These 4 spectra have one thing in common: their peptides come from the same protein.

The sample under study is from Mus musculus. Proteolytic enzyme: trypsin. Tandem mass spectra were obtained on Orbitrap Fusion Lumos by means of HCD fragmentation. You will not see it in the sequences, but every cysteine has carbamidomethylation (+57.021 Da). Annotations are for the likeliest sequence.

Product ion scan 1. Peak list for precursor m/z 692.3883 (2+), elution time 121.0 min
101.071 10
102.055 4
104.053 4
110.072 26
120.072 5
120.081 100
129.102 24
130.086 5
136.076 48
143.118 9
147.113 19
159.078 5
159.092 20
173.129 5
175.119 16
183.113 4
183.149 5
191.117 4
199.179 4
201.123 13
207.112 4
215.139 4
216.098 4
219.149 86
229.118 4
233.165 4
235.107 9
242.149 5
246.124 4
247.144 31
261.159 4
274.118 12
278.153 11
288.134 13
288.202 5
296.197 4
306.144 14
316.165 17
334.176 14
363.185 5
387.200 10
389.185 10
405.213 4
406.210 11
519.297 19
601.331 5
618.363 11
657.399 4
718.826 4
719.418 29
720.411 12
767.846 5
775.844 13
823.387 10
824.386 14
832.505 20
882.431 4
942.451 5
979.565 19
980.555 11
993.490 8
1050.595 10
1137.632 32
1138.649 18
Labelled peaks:
101.071	imm(Q)
104.053	imm(M)
120.081	imm(F)
129.102	y1-H2O
130.086	y1-NH3
147.113	y1
173.129	int. TV-CO
183.113	int. TV-H2O
201.123	int. TV
207.112	int. FS-CO
215.139	int. IT
219.149	a2
233.165	int. FI-CO
235.107	int. FS
242.149	int. LQ
247.144	b2
261.159	int. FI
278.153	y2
288.134	int. FSA-H2O
306.144	int. FSA
316.165	b3-H2O
334.176	b3
387.200	b4-H2O
389.185	y3-NH3
405.213	b4
406.210	y3
519.297	y4
601.331	y5-NH3
618.363	y5
719.418	y6
979.565	y8
1050.595	y9
1137.632	y10
Candidate peptides:
#1 VFSAFITVLQMK [firm]

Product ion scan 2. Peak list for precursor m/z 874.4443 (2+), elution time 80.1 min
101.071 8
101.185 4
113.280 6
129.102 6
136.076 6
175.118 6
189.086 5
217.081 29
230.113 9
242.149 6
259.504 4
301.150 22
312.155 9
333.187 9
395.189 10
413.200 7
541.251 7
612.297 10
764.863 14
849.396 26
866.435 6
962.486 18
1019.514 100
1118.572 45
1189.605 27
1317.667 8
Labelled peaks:
101.071	imm(Q)
175.118	y1
189.086	a2
217.081	b2
230.113	int. TQ
301.150	int. TQA
312.155	b3-H2O
333.187	y3
413.200	b4-H2O
541.251	b5-H2O
612.297	b6-H2O
849.396	y8
962.486	y9
1019.514	y10
1118.572	y11
1189.605	y12
1317.667	y13
Candidate peptides:
#1 ESLTQAVGLSTQAEGTR [firm]

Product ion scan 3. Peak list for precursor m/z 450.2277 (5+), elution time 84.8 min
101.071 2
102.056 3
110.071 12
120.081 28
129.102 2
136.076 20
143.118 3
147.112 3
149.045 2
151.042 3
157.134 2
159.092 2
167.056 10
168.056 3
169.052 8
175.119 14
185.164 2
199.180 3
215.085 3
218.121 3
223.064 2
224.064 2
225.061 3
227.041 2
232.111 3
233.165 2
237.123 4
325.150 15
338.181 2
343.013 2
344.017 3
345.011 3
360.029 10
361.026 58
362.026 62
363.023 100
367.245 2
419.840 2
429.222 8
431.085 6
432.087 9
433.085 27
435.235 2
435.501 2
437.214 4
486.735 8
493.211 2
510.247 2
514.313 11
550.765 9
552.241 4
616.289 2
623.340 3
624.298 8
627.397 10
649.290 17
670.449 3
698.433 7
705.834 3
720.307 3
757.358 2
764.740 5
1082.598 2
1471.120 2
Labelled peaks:
101.071	imm(Q)
102.056	imm(E)
110.071	imm(H)
120.081	imm(F)
136.076	imm(Y)
175.119	y1
218.121	y3++
232.111	a2
338.181	y2
429.222	y6++
435.235	y3
486.735	y7++
510.247	b4
550.765	y8++
623.340	b5
624.298	y9++
705.834	y10++
Candidate peptides:
#1 CVLHLLTYFQDERHPYR [firm]

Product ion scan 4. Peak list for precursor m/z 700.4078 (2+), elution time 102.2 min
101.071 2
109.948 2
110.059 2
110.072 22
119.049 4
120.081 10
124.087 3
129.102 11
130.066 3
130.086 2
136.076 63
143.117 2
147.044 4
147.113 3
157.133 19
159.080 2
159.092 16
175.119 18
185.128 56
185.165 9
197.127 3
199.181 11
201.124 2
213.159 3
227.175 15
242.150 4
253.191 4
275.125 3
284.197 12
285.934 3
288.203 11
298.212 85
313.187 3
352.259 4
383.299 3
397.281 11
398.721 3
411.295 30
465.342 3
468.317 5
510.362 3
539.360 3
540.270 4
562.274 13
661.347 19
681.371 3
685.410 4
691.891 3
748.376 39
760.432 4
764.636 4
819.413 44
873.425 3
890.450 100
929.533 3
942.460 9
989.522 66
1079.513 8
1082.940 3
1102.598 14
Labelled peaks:
157.133	a2
175.119	y1
185.128	b2
185.165	int. LV-CO
199.181	int. LL-CO
213.159	int. LV
227.175	int. LL
242.150	int. VAA
284.197	int. LVA
288.203	y2
298.212	b3
383.299	a4
397.281	int. LLVA
411.295	b4
510.362	b5
562.274	y4
661.347	y5
691.891	prec-NH3++
748.376	y6
819.413	y7
873.425	y8-NH3
890.450	y8
989.522	y9
1102.598	y10
Candidate peptides:
#1 ALLLVAASVNCLR [firm]

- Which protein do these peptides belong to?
  Nucleoporin NUP188 (Nup188, Q6ZQH8).